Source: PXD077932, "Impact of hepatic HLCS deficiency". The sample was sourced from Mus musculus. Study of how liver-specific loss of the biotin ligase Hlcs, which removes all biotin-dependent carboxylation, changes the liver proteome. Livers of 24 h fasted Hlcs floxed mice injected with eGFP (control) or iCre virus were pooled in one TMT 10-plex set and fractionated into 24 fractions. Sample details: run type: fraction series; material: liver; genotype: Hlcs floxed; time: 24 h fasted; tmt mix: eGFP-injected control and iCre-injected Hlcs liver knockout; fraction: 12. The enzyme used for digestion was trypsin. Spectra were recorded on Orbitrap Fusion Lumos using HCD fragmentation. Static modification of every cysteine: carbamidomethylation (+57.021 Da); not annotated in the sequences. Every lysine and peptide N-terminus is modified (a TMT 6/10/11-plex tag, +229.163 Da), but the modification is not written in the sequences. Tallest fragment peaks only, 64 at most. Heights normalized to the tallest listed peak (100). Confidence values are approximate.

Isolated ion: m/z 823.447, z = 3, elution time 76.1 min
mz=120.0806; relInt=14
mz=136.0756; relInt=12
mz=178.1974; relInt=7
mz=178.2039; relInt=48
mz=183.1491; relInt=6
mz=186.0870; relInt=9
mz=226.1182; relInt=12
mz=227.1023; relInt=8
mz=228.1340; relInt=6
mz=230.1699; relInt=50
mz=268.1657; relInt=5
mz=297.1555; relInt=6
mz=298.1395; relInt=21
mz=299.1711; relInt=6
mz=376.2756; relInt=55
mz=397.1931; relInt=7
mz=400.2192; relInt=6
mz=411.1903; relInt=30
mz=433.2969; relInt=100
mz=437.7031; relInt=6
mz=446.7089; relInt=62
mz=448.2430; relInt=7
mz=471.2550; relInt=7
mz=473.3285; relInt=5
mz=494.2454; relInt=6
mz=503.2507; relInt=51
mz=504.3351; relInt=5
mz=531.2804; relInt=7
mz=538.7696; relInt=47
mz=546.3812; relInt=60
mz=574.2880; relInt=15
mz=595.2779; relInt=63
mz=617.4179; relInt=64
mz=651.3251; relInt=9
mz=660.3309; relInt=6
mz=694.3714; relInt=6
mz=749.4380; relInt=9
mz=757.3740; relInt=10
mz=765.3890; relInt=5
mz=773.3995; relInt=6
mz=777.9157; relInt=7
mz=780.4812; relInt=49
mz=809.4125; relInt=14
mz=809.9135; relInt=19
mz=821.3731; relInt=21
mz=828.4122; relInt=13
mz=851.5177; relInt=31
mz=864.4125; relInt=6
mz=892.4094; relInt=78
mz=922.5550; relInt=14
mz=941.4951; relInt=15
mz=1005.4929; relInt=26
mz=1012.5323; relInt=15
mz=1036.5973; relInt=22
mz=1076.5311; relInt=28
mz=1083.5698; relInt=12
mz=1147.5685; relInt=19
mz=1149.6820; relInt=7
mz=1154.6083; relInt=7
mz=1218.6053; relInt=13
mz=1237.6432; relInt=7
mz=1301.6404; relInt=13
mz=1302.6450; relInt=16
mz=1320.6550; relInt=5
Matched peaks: y1+ (376.2756), y2+ (433.2969), y3+ (546.3812), y4+ (617.4179), y5+ (780.4812), y6+ (851.5177), y7+ (922.5550), y8+ (1036.5973), y9+ (1149.6820), b2+ (448.2430), b3+ (595.2779), b5+ (821.3731), b6+ (892.4094), b7+ (1005.4929), b8+ (1076.5311), b9+ (1147.5685), b10+ (1218.6053), b3-CH4SO+ (531.2804), b5-CH4SO+ (757.3740), b6-CH4SO+ (828.4122), b7-CH4SO+ (941.4951), b8-CH4SO+ (1012.5323), b9-CH4SO+ (1083.5698), b10-CH4SO+ (1154.6083), b11-H2O+ (1301.6404), a6+ (864.4125), int NA (186.0870), int PE (227.1023), int IN (228.1340), int PEA (298.1395), int INA (299.1711), int ATIN (400.2192), imm. Y (136.0756), whole tag (230.1699), b11-H2O+ 13C (1302.6450)
ID: MSM(+15.99)PEALAAATINAAYALGK (80%) or M(+15.99)SMPEALAAATINAAYALGK (20%)
The site of the modification is ambiguous.
Species: Mus musculus